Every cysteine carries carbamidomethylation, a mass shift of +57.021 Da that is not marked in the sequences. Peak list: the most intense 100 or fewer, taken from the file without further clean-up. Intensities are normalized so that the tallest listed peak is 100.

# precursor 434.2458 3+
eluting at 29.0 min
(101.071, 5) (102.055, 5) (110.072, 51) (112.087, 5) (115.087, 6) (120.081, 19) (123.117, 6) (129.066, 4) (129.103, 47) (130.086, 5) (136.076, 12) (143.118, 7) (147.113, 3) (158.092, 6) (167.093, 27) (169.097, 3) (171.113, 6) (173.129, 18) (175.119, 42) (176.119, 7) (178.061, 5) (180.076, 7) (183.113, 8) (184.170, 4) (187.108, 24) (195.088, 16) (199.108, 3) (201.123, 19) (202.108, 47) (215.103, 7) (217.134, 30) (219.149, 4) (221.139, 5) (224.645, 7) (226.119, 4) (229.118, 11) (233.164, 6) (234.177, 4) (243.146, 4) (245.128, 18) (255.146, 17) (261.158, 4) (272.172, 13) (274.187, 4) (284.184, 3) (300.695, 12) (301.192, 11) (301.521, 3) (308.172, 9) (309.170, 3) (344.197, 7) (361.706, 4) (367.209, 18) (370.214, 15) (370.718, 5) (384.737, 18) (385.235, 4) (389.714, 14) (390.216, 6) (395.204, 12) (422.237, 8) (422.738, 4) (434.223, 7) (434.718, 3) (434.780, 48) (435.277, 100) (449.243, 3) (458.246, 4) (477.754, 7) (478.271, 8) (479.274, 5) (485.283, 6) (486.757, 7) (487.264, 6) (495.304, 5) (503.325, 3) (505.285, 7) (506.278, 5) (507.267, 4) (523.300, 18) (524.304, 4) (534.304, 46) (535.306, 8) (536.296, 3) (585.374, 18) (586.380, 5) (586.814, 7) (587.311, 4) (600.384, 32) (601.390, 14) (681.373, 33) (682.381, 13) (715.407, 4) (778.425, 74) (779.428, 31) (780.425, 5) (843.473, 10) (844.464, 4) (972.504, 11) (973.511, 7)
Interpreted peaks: 175.119 y1, 272.172 y2, 534.304 y4, 681.373 y5, 778.425 y6, 389.714 y6++, 458.246 y7++, 972.504 y8, 486.757 y8++, 586.814 y10++, 523.300 b5, 158.092 y1-NH3, 255.146 y2-NH3, 199.108 b2-NH3, 505.285 b5-H2O, 506.278 b5-NH3, 495.304 a5, 308.172 internal IGH, 344.197 internal PFV, 395.204 internal SIGH, 110.072 imm(H), 112.087 imm(R-NH3), 120.081 imm(F), 136.076 imm(Y), 390.216 y6++ isotope, 487.264 y8++ isotope, 524.304 b5 isotope, 535.306 y4 isotope, 587.311 y10++ isotope, 682.381 y5 isotope, 779.428 y6 isotope, 780.425 y6 2nd isotope, 973.511 y8 isotope
Proposed peptide: KSIGHPFVYPR (near certain)
Modified residues: none; Molecular formula: C62H93N17O14; Theoretical neutral mass: 1299.7088 Da; Error: +5.2 ppm; Source protein: Citrate synthase (OGH68_12335, A0ABY6I8L1); Order not fixed by the main ion series: S2-I3, V8-Y9

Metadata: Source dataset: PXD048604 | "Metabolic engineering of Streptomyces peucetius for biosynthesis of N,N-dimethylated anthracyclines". The specimen is from Streptomyces peucetius subsp. caesius. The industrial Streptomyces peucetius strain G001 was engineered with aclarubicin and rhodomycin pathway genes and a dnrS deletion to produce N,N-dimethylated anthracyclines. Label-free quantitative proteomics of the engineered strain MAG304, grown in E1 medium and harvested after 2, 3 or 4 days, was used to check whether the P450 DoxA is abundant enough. The digesting enzyme was trypsin. Fragment spectra were generated by HCD and measured on Q Exactive HF.